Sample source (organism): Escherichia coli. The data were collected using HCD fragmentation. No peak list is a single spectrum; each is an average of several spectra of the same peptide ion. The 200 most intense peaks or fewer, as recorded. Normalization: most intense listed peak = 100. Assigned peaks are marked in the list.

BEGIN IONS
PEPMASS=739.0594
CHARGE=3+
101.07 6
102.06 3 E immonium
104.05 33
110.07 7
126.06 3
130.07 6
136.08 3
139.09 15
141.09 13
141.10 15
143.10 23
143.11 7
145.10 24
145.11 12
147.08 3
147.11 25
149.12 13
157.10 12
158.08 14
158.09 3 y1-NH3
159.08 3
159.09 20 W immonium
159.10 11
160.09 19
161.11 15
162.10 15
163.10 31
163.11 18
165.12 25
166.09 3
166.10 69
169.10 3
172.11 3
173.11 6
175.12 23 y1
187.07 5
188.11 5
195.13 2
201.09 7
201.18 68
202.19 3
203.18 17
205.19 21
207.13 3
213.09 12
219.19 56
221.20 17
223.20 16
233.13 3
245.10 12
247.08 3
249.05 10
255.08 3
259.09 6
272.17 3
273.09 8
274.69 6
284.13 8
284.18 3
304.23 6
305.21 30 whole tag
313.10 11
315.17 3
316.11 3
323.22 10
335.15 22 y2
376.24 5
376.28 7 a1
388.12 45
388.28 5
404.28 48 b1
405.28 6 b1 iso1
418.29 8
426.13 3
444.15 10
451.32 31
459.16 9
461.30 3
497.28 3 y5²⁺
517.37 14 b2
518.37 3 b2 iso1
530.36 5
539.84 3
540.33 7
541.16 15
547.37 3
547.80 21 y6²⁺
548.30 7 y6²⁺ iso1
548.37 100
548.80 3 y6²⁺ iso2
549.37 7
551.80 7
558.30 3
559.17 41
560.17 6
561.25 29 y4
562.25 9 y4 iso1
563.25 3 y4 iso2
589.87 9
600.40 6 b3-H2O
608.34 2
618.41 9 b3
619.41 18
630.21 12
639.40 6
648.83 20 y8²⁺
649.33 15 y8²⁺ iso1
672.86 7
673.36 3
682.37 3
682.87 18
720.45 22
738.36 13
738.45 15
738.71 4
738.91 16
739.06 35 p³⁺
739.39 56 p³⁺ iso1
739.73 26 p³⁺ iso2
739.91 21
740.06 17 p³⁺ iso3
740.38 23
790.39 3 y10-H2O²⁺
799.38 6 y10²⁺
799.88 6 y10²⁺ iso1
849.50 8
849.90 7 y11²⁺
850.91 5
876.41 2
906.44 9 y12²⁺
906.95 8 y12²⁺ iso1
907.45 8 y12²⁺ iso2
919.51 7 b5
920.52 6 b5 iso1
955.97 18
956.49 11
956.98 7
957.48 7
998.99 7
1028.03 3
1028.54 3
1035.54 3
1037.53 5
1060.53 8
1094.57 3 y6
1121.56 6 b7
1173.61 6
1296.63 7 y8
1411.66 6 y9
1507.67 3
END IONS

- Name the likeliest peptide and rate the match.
  [iTRAQ8plex]-VLTWDSDTK[iTRAQ8plex]PEC[Carbamidomethyl]R
Reliability: 99%
Close rivals: none close